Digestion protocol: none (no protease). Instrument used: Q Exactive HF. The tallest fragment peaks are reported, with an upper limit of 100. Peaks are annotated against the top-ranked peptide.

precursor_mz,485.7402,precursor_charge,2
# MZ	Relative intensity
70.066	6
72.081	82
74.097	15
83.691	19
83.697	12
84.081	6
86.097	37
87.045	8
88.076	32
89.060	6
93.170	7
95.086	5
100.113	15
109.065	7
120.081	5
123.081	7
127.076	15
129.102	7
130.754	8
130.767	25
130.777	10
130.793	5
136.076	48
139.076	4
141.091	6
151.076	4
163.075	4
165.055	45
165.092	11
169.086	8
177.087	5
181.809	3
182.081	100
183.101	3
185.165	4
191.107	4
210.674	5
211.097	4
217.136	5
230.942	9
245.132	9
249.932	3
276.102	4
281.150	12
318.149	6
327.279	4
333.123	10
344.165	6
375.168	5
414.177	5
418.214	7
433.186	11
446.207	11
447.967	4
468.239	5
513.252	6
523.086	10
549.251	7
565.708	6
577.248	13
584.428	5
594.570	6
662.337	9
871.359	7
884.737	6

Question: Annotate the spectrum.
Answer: 182.081 y1; 72.081 immonium V; 136.076 immonium Y; 86.097 immonium L/I; 577.248 b6; 281.150 y2; 446.207 b5; 333.123 b4; 245.132 internal IM; 549.251 a6; 418.214 a5; 318.149 internal M(ox)GI; 513.252 b6-CH4SO; 217.136 internal IM-CO; 276.102 b3

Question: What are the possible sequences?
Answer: GAM(ox)GIMLVY (almost certain, 99%)